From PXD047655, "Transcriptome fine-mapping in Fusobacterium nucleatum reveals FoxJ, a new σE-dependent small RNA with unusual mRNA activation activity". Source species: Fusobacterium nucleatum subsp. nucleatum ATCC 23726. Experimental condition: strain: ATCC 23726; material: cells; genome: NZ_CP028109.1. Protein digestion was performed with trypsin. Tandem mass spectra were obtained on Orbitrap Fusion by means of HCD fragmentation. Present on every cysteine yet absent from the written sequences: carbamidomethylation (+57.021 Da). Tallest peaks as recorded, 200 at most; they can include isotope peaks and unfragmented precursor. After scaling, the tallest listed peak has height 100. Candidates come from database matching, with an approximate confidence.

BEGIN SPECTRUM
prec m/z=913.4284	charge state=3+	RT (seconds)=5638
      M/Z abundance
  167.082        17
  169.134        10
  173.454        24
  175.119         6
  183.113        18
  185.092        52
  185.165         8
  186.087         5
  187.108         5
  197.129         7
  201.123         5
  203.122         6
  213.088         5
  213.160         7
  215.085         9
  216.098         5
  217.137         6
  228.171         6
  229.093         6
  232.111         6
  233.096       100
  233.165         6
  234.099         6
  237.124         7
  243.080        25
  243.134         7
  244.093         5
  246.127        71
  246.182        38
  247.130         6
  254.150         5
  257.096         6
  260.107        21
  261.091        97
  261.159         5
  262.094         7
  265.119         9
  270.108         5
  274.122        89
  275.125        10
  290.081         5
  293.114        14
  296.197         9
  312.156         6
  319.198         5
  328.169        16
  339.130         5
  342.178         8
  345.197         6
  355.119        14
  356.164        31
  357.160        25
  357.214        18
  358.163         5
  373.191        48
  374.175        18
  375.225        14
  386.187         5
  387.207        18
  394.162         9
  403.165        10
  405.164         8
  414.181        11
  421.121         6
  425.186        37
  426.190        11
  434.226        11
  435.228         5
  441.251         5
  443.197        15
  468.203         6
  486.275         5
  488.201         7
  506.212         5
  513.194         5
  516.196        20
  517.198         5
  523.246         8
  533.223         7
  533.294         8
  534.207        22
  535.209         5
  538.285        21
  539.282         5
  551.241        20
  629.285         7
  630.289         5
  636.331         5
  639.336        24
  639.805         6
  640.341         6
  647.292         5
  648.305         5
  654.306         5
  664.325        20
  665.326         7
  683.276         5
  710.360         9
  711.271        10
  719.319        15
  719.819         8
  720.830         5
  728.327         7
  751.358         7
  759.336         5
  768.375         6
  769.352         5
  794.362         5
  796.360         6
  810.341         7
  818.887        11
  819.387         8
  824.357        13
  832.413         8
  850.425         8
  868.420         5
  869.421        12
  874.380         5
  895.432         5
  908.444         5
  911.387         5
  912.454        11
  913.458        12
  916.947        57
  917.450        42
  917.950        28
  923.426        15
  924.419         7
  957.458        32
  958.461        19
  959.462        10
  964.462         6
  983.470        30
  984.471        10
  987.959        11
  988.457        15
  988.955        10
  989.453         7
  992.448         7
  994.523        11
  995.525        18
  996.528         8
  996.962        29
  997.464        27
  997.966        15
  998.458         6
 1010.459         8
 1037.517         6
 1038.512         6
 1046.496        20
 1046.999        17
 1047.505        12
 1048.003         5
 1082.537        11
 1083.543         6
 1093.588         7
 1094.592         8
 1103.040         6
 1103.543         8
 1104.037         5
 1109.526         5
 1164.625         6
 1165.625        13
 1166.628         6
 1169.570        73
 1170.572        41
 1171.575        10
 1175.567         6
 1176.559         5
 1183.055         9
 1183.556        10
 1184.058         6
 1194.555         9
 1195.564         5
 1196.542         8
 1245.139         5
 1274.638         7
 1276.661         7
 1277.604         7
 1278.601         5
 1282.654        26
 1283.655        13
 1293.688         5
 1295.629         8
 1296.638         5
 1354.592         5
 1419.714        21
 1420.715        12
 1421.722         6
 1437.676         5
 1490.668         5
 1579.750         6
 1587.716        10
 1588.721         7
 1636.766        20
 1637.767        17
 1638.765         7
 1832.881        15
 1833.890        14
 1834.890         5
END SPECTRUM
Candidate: EMICIVCPVGCHISVNTETYEVK 0.99
Modified residues: only the fixed ones
Chemical formula: C116H188N30O38S4
Calculated mass: 2737.2584 Da
Precursor mass error: +1.8 ppm
Backbone bonds with an ion: 20 of 22
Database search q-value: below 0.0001
Species: Fusobacterium nucleatum
Observed mass: 2737.263 Da
Stretches of unproven order: E1-M2, V22-K23
Identified fragments:
246.182 y2
375.225 y3
538.285 y4
639.336 y5
768.375 y6
869.421 y7
983.470 y8
1082.537 y9
1169.570 y10
1282.654 y11
1419.714 y12
710.360 y12^2
1579.750 y13
1636.766 y14
818.887 y14^2
868.420 y15^2
1832.881 y16
916.947 y16^2
996.962 y17^2
1046.496 y18^2
1103.040 y19^2
1183.055 y20^2
261.091 b2
374.175 b3
534.207 b4
647.292 b5
228.171 y2-18
357.214 y3-18
751.358 y6-17
987.959 y17-18^2
988.457 y17-17^2
243.080 b2-18
356.164 b3-18
516.196 b4-18
629.285 b5-18
233.096 a2
506.212 a4
169.134 int. PV-28
183.113 int. IS-18
185.165 int. IV-28
187.108 int. SV
197.129 int. PV
201.123 int. IS
213.160 int. IV
216.098 int. NT
232.111 int. VC-28
237.124 int. TY-28
246.127 int. IC-28
254.150 int. PVG
260.107 int. VC
265.119 int. TY
274.122 int. IC
293.114 int. YE
355.119 int. GCH
357.160 int. VCP
373.191 int. CIV
387.207 int. ICI
394.162 int. ETY
405.164 int. MIC
414.181 int. CPVG
468.203 int. GCHI
486.275 int. ICIV
533.223 int. CIVC
551.241 int. PVGCH
664.325 int. PVGCHI
234.099 a2 M+1
247.130 int. IC-28 M+1
262.094 b2 M+1
275.125 int. IC M+1
358.163 int. VCP M+1
517.198 b4-18 M+1
535.209 b4 M+1
630.289 b5-18 M+1
640.341 y5 M+1
665.326 int. PVGCHI M+1
819.387 y14^2 M+1
917.450 y16^2 M+1
917.950 y16^2 M+2
984.471 y8 M+1
988.955 y17-17^2 M+1
989.453 y17-17^2 M+2
997.464 y17^2 M+1
997.966 y17^2 M+2
1046.999 y18^2 M+1
1047.505 y18^2 M+2
1048.003 y18^2 M+3
1083.543 y9 M+1
1103.543 y19^2 M+1
1104.037 y19^2 M+2
1170.572 y10 M+1
1171.575 y10 M+2
1183.556 y20^2 M+1
1184.058 y20^2 M+2
1283.655 y11 M+1
1420.715 y12 M+1
1421.722 y12 M+2
1637.767 y14 M+1
1638.765 y14 M+2
1833.890 y16 M+1
1834.890 y16 M+2